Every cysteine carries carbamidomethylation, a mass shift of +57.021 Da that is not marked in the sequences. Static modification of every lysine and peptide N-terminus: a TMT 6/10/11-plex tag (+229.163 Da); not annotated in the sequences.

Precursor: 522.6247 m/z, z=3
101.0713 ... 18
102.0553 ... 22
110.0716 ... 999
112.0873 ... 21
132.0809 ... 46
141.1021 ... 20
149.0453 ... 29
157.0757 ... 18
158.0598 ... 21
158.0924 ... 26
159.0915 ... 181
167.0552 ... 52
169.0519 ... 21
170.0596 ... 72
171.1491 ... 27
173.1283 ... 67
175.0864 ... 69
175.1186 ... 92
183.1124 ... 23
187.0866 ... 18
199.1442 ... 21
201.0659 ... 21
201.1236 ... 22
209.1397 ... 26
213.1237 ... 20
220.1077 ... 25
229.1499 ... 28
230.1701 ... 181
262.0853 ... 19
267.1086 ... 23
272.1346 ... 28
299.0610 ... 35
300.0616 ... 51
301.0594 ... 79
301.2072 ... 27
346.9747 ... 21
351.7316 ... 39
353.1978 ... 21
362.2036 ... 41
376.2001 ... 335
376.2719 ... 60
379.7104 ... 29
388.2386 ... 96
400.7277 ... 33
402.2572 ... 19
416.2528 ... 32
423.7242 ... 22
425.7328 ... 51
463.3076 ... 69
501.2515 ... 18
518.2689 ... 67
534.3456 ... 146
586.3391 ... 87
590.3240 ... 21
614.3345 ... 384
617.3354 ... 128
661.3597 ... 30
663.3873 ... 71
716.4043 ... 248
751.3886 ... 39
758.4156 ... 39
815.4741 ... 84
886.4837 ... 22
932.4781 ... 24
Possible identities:
- ASPEHVVVTQNR - 99%
Modifications: only the fixed ones | Calculated mass: 1564.8524 Da | Bonds covered: 8 of 11 | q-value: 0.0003 | From protein: Inter-alpha-trypsin inhibitor heavy chain 4 (ITIH4, A0A8C0M760) | Species: Canis lupus | Observed mass: 1564.852 Da | Order taken from the database: P3-E4, T9-N11
Labelled peaks: imm Q at 101.0713; imm E at 102.0553; imm H at 110.0716; imm R-NH3 at 112.0873; y1-NH3 at 158.0924; internal VV-CO at 171.1491; internal VT-CO at 173.1283; y1 at 175.1186; internal VT-H2O at 183.1124; internal VV at 199.1442; internal VT at 201.1236; tag ion at 230.1701; internal EH at 267.1086; y2-NH3 at 272.1346; b1 at 301.2072; b5++ at 376.2001; b2 at 388.2386; b6++ at 425.7328; y4 at 518.2689; a4 at 586.3391; b4 at 614.3345; y5 at 617.3354; y6 at 716.4043; b5 at 751.3886; y7 at 815.4741

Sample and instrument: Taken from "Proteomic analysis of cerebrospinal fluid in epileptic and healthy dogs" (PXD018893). organism=Canis lupus familiaris. Sample details: material: cerebrospinal fluid. Protein digestion was performed with trypsin. Acquisition was done on Q Exactive Plus.